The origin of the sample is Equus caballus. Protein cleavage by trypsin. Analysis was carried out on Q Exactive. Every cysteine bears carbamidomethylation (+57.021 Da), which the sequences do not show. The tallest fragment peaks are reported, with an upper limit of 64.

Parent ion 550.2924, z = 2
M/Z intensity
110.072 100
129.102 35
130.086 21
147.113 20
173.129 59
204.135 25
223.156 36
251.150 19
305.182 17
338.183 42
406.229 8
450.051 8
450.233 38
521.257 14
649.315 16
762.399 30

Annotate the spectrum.
110.072 is immonium H, 173.129 is a(2), 338.183 is b(3), 450.233 is y(8)^2, 223.156 is int(HI-28), 129.102 is y(1)-18, 762.399 is y(7), 204.135 is y(2), 130.086 is y(1)-17, 147.113 is y(1), 251.150 is int(HI), 305.182 is y(3), 649.315 is y(6), 521.257 is y(5), 406.229 is y(4)

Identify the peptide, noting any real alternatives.
TVHIQDTTGK
Est. probability: 0.99

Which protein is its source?
Fibrinogen gamma chain (FGG, F6W2Y1), residues 168 to 177.

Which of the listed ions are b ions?
b3.

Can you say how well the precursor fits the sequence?
Calculated m/z: 550.2907; error: +3.0 ppm.

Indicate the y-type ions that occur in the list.
y1, y2, y3, y4, y5, y6, y7 and y8.